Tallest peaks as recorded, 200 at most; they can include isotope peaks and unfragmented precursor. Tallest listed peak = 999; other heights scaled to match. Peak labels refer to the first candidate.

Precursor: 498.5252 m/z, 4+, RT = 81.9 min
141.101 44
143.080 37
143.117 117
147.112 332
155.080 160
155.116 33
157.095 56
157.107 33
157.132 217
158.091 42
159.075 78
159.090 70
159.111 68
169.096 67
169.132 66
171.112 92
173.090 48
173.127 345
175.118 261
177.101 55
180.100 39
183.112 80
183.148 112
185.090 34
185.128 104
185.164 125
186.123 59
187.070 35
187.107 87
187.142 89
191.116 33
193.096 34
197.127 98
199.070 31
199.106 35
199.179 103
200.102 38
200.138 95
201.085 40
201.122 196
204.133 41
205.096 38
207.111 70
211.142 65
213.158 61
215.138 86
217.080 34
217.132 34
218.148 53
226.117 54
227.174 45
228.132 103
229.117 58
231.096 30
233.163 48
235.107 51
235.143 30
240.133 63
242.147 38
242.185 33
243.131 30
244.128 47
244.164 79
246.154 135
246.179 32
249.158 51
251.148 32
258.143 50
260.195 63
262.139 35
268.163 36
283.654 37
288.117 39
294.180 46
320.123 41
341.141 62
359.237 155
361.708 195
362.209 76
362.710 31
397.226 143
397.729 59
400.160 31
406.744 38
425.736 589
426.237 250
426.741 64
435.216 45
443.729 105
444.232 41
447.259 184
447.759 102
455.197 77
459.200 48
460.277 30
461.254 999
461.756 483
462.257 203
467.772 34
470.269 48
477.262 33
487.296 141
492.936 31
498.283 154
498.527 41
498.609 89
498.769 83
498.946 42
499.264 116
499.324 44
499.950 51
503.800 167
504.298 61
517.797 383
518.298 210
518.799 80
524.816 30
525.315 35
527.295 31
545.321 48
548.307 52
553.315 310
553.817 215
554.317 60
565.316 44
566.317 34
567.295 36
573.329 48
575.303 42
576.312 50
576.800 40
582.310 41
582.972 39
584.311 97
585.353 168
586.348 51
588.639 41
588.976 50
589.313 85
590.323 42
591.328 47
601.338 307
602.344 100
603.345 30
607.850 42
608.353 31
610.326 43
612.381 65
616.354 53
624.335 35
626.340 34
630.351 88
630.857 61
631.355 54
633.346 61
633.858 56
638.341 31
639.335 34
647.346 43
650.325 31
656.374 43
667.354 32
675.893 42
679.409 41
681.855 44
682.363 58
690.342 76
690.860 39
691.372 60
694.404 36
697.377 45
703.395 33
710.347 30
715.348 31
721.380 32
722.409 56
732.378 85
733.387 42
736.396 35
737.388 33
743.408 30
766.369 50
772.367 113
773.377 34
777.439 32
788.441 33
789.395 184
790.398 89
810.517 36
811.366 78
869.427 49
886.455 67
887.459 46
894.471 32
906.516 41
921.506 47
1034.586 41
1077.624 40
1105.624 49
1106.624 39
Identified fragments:
175.12: y1
246.15: y2
359.24: y3
487.30: y4
601.34: y5
732.38: y6
789.40: y7
886.46: y8
443.73: y8^2+
585.35: b5
722.41: b6
361.71: b6^2+
397.23: b7^2+
425.74: b8^2+
921.51: b9
461.25: b9^2+
1034.59: b10
517.80: b10^2+
1105.62: b11
553.32: b11^2+
630.35: b13^2+
157.11: y1-H2O
158.09: y1-NH3
470.27: y4-NH3
584.31: y5-NH3
715.35: y6-NH3
772.37: y7-NH3
869.43: y8-NH3
435.22: y8-NH3^2+
1077.62: a11
141.10: internal AP-CO
155.08: internal PG
157.13: internal IA-CO
169.10: internal AP
185.13: internal IA
200.10: internal AGA
226.12: internal APG
242.15: internal QL
400.16: internal PGMN
362.21: b6^2+ isotope
362.71: b6^2+ 2nd isotope
397.73: b7^2+ isotope
426.24: b8^2+ isotope
426.74: b8^2+ 2nd isotope
444.23: y8^2+ isotope
461.76: b9^2+ isotope
462.26: b9^2+ 2nd isotope
518.30: b10^2+ isotope
518.80: b10^2+ 2nd isotope
553.82: b11^2+ isotope
554.32: b11^2+ 2nd isotope
602.34: y5 isotope
603.35: y5 2nd isotope
630.86: b13^2+ isotope
631.36: b13^2+ 2nd isotope
733.39: y6 isotope
773.38: y7-NH3 isotope
790.40: y7 isotope
887.46: y8 isotope
1106.62: b11 isotope
Call: RIAIMHAGALAPGMNQLAR (0.99)
Modifications: none
Monoisotopic mass: 1990.0717 Da
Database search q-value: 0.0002
Neutral mass: 1990.072 Da

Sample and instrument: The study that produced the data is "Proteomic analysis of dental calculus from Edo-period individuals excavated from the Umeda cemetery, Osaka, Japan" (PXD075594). Sample details: organism: Homo sapiens; material: dental calculus (archaeological). Proteolysis: trypsin. Fragment spectra were generated by HCD and measured on Q Exactive Plus.